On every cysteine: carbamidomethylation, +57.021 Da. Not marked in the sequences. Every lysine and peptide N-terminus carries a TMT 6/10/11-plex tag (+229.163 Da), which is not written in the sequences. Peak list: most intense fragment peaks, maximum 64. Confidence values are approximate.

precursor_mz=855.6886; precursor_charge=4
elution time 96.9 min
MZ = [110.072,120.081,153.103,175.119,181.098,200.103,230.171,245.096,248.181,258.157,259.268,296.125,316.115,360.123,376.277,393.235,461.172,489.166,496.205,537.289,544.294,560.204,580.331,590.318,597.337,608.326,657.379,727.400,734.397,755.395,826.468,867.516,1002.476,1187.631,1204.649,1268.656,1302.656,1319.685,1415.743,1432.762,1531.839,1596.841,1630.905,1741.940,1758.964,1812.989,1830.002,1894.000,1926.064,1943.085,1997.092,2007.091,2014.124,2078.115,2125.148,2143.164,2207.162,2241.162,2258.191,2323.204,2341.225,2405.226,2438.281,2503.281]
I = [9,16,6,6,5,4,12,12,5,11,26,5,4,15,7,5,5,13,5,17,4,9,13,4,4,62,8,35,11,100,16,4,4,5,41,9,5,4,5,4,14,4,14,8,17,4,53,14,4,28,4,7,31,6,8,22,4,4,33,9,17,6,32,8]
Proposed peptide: YGSAFVPM[+15.9949]DEALAQVVIDLSNRPHLEM[+15.9949]R (prob. 0.90)
Monoisotopic mass: 3418.7216 Da
Error: +1.1 ppm
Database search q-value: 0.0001
Measured neutral mass: 3418.725 Da
Order taken from the database: G2-S3, V6-D9, A13-D18, L19-M27
Peak annotations: 110.072 (Imm-H); 120.081 (Imm-F); 175.119 (y1); 230.171 (tag ion); 258.157 (y2-CH4SO); 316.115 (internal-DEA); 360.123 (internal-PM[+15.9949]D); 393.235 (b1); 489.166 (internal-PM[+15.9949]DE); 537.289 (b3); 560.204 (internal-PM[+15.9949]DEA); 580.331 (a4); 590.318 (b4-H2O); 608.326 (b4); 727.400 (a5); 734.397 (y6-CH4SO); 755.395 (b5); 1268.656 (y10); 1319.685 (y11-CH4SO); 1432.762 (y12-CH4SO); 1531.839 (y13-CH4SO); 1630.905 (y14-CH4SO); 1758.964 (y15-CH4SO); 1830.002 (y16-CH4SO); 1894.000 (y16); 1943.085 (y17-CH4SO); 2007.091 (y17); 2014.124 (y18-CH4SO); 2078.115 (y18); 2143.164 (y19-CH4SO); 2207.162 (y19); 2258.191 (y20-CH4SO); 2405.226 (y21-CH4SO)

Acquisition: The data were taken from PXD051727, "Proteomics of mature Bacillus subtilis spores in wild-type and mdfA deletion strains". The sample was taken from Bacillus subtilis PY79. Conditions of this sample: strain: PY79; material: mature spores; extract: high pH reversed-phase peptide fraction; fraction: 5. Proteins were subjected to digestion with trypsin. Instrument | Orbitrap Fusion.